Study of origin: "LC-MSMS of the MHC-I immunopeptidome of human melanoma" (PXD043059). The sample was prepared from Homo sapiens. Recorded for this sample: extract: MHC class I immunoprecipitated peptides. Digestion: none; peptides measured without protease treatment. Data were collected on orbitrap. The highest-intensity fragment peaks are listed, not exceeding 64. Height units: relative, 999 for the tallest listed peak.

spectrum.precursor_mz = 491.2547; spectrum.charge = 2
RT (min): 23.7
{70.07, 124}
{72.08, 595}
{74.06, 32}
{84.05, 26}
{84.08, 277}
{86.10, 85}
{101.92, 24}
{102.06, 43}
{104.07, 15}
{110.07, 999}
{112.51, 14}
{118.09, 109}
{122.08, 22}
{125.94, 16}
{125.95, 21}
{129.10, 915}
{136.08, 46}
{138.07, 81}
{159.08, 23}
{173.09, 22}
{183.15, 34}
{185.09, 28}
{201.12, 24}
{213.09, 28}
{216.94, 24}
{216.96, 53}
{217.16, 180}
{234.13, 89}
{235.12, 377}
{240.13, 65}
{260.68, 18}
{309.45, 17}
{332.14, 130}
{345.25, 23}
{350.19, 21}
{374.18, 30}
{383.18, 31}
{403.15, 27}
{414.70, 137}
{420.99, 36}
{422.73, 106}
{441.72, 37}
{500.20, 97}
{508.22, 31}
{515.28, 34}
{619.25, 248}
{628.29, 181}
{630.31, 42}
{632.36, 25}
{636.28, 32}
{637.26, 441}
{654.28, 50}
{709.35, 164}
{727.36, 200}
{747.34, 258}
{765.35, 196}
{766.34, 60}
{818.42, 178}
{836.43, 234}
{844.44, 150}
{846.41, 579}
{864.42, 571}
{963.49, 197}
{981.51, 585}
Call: HPDTGEKVV, probability 99%
Modifications: none
Error: +2.2 ppm
Backbone bonds with an ion: 7 of 8
Protein: Sideroflexin-3 (SFXN3, Q9BWM7)
Residues: 79-87
Precursor neutral mass: 980.495 Da
Order not fixed by the main ion series: T4-G5
Assignments: {"70.07": "imm(P)", "72.08": "imm(V)", "74.06": "imm(T)", "84.05": "imm(E-H2O)", "84.08": "imm(K-NH3)", "102.06": "imm(E)", "110.07": "imm(H)", "118.09": "y1+", "159.08": "int. TG", "185.09": "int. PD-CO", "213.09": "int. PD", "217.16": "y2+", "235.12": "b2+", "332.14": "b3-H2O+", "345.25": "y3+", "374.18": "b7-H2O++", "383.18": "b7++", "403.15": "int. DTGE", "422.73": "y8++", "500.20": "int. PDTGE", "508.22": "b5+", "619.25": "b6-H2O+", "632.36": "y6+", "637.26": "b6+", "747.34": "b7-H2O+", "765.35": "b7+", "836.43": "a8+", "844.44": "y8+", "846.41": "b8-H2O+", "864.42": "b8+", "981.51": "prec+"}